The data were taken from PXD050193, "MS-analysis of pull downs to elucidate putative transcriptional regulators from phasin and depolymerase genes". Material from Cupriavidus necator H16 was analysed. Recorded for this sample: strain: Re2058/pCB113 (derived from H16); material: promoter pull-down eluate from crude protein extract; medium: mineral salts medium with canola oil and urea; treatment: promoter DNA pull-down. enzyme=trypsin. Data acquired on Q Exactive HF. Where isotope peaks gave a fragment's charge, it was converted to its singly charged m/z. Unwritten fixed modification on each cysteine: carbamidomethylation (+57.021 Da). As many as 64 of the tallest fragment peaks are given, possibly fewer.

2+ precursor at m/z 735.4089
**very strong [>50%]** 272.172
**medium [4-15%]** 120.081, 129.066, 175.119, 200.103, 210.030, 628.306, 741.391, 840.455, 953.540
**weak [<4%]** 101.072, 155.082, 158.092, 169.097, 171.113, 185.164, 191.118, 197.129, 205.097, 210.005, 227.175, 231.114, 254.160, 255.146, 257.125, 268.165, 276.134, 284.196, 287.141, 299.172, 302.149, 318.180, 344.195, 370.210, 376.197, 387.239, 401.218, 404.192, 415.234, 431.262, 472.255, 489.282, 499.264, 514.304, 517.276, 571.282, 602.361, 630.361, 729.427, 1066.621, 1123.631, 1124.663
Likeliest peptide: GAAFGLLVLGSPDPR
Est. probability: 99%
Mods: none
Theoretical neutral mass: 1468.8038 Da
Cleavages seen: 11 of 14
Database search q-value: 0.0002
Taxon: Cupriavidus necator
Assignments: 101.072 a2; 120.081 immonium F; 129.066 b2; 158.092 y1-NH3; 171.113 int(GL); 175.119 y1; 200.103 b3; 205.097 int(FG); 227.175 int(LL); 254.160 y2-H2O; 255.146 y2-NH3; 272.172 y2; 276.134 int(AFG); 284.196 int(GLL); 318.180 int(FGL); 376.197 a5; 404.192 b5; 431.262 int(FGLL); 489.282 a6; 499.264 b6-H2O; 517.276 b6; 571.282 y5; 628.306 y6; 630.361 b7; 729.427 b8; 741.391 y7; 840.455 y8; 953.540 y9; 1066.621 y10; 1123.631 y11